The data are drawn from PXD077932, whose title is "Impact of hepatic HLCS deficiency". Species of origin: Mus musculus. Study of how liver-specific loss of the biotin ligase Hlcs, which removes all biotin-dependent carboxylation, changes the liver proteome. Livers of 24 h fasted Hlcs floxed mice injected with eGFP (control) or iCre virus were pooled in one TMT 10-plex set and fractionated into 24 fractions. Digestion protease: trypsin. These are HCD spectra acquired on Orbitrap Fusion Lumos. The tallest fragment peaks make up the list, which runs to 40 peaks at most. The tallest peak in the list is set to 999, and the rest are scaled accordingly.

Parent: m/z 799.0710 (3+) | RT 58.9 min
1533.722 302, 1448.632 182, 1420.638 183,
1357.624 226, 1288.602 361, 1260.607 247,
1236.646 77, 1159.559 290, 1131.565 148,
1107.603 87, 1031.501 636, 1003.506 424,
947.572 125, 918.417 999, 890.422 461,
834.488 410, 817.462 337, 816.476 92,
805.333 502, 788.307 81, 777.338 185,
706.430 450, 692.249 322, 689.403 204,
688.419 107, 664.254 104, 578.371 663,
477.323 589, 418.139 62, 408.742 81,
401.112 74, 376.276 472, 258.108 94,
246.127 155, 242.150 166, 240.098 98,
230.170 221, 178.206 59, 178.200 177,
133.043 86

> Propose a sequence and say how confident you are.
MRDC(cam)ELLLQEC(cam)IQQTTK(tmt)
Conf.: very high

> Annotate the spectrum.
y1 376.276, y2 477.323, y3 578.371, y4 706.430, y5 834.488, y6 947.572, y7 1107.603, y8 1236.646, b5 692.249, b6 805.333, b7 918.417, b8 1031.501, b9 1159.559, b10 1288.602, b11 1448.632, y4-H2O 688.419, y4-NH3 689.403, y5-H2O 816.476, y5-NH3 817.462, y5-H2O++ 408.742, b6-NH3 788.307, a5 664.254, a6 777.338, a7 890.422, a8 1003.506, a9 1131.565, a10 1260.607, a11 1420.638, int. QE-H2O 240.098, int. LQ 242.150, int. QE 258.108, int. QEC(cam) 418.139, immonium C(cam) 133.043, whole tag 230.170

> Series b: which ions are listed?
b5, b6, b7, b8, b9, b10 and b11.

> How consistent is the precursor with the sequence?
The computed m/z is 799.0709; the error is therefore +0.1 ppm.